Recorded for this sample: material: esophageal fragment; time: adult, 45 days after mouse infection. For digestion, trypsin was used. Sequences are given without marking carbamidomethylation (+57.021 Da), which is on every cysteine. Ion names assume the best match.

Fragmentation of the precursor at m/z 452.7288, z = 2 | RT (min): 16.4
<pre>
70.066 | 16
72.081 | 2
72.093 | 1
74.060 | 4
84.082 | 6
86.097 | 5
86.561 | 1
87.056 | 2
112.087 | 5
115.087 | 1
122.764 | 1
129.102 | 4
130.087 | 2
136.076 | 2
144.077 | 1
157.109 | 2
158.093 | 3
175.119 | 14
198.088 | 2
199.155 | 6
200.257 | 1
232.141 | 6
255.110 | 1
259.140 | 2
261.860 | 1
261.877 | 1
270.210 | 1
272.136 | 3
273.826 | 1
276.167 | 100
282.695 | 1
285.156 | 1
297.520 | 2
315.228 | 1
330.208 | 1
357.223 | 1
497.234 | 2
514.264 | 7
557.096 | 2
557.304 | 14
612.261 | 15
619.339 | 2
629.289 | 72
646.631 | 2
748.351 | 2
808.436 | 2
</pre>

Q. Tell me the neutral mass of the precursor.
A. The value is 903.443 Da, the product of (m/z − 1.00728) and 2.

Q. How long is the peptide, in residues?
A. 7 residues long.

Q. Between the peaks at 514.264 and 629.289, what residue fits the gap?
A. The distance between the peaks is 115.025, which fits the residue mass of aspartate (D), 115.027.

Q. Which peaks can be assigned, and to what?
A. 175.119 (y1 +R), 276.167 (y2 +T), 748.351 (y6), 272.136 (b2 +RD), 514.264 (b4 +LE), 629.289 (b5 +D), 157.109 (y1-H2O), 158.093 (y1-NH3), 259.140 (y2-NH3), 255.110 (b2-NH3), 497.234 (b4-NH3), 612.261 (b5-NH3), 357.223 (a3), 74.060 (Imm-T), 86.097 (Imm-L/I), 112.087 (Imm-R-NH3)

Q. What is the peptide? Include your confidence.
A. RDLEDTR [near certain]

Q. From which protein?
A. Paramyosin (A0A3Q0KIP4), residues 1162 to 1168 (not unique: other genes encoding it, 3).

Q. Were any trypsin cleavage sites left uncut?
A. n = 1; after R1.